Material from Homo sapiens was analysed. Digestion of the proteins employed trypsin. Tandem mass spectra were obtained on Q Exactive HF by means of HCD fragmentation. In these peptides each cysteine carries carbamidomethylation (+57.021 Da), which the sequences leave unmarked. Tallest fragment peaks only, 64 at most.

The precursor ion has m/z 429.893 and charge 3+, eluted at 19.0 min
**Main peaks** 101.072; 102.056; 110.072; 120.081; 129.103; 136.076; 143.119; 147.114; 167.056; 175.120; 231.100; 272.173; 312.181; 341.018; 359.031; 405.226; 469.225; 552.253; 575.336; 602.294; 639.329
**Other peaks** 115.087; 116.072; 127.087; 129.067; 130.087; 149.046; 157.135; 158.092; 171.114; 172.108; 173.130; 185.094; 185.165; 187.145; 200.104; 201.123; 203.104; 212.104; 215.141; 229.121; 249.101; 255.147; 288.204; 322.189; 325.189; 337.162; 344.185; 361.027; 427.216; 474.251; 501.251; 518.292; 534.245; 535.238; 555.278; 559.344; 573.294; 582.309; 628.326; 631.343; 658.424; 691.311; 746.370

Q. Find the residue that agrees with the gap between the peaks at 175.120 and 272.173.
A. That is a gap of 97.053, so it matches proline (P) (residue mass 97.053).

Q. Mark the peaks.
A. imm Q at 101.072, imm E at 102.056, y(1)-NH3 at 158.092, y(1) at 175.120, a(2) at 203.104, b(2) at 231.100, y(2)-NH3 at 255.147, y(2) at 272.173, b(3) at 344.185, y(4) at 501.251, b(5)-H2O at 555.278, b(5) at 573.294, y(5) at 602.294

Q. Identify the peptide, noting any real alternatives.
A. TELQTITNDPR
Match confidence: 99%

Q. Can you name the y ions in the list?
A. y1, y2, y4 and y5.